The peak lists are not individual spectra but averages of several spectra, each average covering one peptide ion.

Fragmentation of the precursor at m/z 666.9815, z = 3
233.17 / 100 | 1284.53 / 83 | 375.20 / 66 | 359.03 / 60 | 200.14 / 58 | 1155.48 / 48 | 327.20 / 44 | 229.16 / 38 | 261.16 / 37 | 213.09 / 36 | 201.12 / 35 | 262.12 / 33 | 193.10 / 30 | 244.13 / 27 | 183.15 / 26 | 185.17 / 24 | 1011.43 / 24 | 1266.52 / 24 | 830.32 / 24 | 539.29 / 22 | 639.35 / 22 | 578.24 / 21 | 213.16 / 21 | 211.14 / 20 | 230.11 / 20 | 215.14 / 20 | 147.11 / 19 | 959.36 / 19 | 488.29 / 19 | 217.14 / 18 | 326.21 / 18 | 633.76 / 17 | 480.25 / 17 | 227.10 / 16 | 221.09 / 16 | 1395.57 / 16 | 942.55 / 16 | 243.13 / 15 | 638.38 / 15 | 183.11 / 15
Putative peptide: LFNLVQPDIAC(gsh)FGEK
Estimated probability: 99%
Modified residues: glutathionylation on C11; Calculated mass: 1997.9227 Da; Matched intensity: 38%; Bonds covered: 7 of 14; Protein match: Pantothenate synthetase (panC, P31663); Residues: 137-151; Organism: Escherichia coli
Assignments:
233.17 / 100 <a(2)> | 1284.53 / 83 <y(9)> | 375.20 / 66 <b(3)> | 359.03 / 60 <?> | 200.14 / 58 <?> | 1155.48 / 48 <?> | 327.20 / 44 <internal NLV> | 229.16 / 38 <?> | 261.16 / 37 <b(2)> | 213.09 / 36 <?> | 201.12 / 35 <?> | 262.12 / 33 <?> | 193.10 / 30 <?> | 244.13 / 27 <?> | 183.15 / 26 <?> | 185.17 / 24 <?> | 1011.43 / 24 <?> | 1266.52 / 24 <y(9)-H2O> | 830.32 / 24 <?> | 539.29 / 22 <?> | 639.35 / 22 <?> | 578.24 / 21 <?> | 213.16 / 21 <?> | 211.14 / 20 <?> | 230.11 / 20 <?> | 215.14 / 20 <?> | 147.11 / 19 <y(1)> | 959.36 / 19 <y(6)> | 488.29 / 19 <b(4)> | 217.14 / 18 <?> | 326.21 / 18 <?> | 633.76 / 17 <y(9)-H2O++> | 480.25 / 17 <y(4)> | 227.10 / 16 <?> | 221.09 / 16 <?> | 1395.57 / 16 <y(10)-NH3> | 942.55 / 16 <?> | 243.13 / 15 <?> | 638.38 / 15 <?> | 183.11 / 15 <?>

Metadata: The sample was obtained from Escherichia coli. Fragmentation was done with HCD.